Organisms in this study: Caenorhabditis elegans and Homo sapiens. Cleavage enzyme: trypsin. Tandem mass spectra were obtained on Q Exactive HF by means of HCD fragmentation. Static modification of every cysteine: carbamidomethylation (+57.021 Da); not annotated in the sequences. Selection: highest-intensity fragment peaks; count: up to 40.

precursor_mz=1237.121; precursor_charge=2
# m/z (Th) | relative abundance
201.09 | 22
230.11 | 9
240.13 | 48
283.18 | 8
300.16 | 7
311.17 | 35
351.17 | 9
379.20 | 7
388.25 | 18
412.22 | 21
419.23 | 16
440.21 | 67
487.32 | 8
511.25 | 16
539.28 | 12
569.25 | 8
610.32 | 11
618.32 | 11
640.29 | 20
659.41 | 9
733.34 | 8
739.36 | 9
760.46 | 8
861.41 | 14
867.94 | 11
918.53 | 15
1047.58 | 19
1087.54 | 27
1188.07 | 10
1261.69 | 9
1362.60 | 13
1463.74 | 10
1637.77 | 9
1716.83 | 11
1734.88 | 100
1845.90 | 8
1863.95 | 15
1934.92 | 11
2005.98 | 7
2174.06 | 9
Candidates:
#1 EAVPAAAEPSSSDTIESATTAVLQK (0.99)
Modified residues: none
Calculated mass: 2472.2231 Da
Share of listed intensity explained: 75%
Cleavages seen: 14 of 24
Protein: Sjogren's syndrome/scleroderma autoantigen 1 (Autoantigen p27) (CELE_Y39A1A.3, G5EEN7)
Residues the ladder does not order: E1-A2, P4-A5, P9-S11, S12-D13, T14-I15, S17-A18, T20-A21, L23-K25
Fragment assignments: 1734.88 = y17, 440.21 = PAAAE internal, 240.13 = PAA internal, 311.17 = PAAA internal, 1087.54 = y22^2, 201.09 = b2, 1047.58 = y10, 388.25 = y3, 1863.95 = y18, 918.53 = y9, 539.28 = b6, 1716.83 = y17-H2O, 610.32 = b7, 867.94 = y17^2, 1934.92 = y19, 1463.74 = y14, 739.36 = b8, 1261.69 = y12, 2174.06 = y22, 659.41 = y6, 760.46 = y7, 1845.90 = y18-H2O, 487.32 = y4, 2005.98 = y20, 379.20 = b4-H2O, 300.16 = b3